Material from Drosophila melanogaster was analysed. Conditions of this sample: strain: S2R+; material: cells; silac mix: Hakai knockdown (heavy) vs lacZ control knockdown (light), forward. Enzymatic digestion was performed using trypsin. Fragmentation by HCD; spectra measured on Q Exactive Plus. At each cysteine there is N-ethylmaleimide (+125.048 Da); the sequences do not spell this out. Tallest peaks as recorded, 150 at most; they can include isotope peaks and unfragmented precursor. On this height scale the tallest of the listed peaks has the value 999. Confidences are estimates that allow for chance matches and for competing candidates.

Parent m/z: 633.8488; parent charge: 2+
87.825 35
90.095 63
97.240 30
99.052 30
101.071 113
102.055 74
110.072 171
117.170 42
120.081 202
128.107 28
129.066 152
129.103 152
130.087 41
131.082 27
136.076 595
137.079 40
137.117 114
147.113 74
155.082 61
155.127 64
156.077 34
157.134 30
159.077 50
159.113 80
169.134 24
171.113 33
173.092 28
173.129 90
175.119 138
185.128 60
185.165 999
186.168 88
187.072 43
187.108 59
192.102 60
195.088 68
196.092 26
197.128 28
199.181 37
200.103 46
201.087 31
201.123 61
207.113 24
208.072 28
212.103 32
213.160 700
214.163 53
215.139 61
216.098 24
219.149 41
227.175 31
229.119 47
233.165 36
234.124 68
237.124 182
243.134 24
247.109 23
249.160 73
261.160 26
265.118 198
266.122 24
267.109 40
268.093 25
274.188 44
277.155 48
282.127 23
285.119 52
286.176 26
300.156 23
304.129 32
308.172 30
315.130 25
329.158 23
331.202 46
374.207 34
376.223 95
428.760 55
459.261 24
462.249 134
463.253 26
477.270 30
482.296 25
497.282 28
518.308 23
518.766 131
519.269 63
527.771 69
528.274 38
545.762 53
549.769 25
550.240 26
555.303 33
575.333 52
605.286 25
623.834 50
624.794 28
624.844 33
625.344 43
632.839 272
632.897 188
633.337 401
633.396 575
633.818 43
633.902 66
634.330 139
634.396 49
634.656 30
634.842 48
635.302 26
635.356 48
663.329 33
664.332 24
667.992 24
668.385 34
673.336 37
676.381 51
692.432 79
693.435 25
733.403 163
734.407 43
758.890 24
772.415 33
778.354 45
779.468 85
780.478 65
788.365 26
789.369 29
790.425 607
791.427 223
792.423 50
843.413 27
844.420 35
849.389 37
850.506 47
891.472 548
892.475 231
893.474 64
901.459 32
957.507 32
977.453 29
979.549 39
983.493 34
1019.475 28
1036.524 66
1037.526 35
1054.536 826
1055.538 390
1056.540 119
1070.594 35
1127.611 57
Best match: VIYTGGTIGMVR
Conf.: confident
Runners-up: none
PTMs: none
Error: +2.3 ppm
Organism: Drosophila melanogaster
Neutral mass: 1265.683 Da
Residues whose order the peaks leave open: V1-I2, G9-M10
Peak identities: internal TG-CO = 131.082, imm(Y) = 136.076, imm(Y) isotope = 137.079, internal TG = 159.077, internal IG = 171.113, y1+ = 175.119, a2+ = 185.165, a2+ isotope = 186.168, internal TI-H2O = 197.128, b2+ = 213.160, b2+ isotope = 214.163, internal TI = 215.139, internal TGG = 216.098, internal YT-CO = 237.124, internal YT-H2O = 247.109, internal IY-CO = 249.160, internal YT = 265.118, internal YT isotope = 266.122, y2+ = 274.188, internal IY = 277.155, b3+ = 376.223, b4-H2O+ = 459.261, y4+ = 462.249, y4+ isotope = 463.253, b4+ = 477.270, y10-H2O++ = 518.766, y10-H2O++ isotope = 519.269, y10++ = 527.771, y10++ isotope = 528.274, y5+ = 575.333, y6+ = 676.381, y7+ = 733.403, y7+ isotope = 734.407, y8-H2O+ = 772.415, y8+ = 790.425, y8+ isotope = 791.427, y8+ 2nd isotope = 792.423, y9+ = 891.472, y9+ isotope = 892.475, y9+ 2nd isotope = 893.474, y10-H2O+ = 1036.524, y10-H2O+ isotope = 1037.526, y10+ = 1054.536, y10+ isotope = 1055.538, y10+ 2nd isotope = 1056.540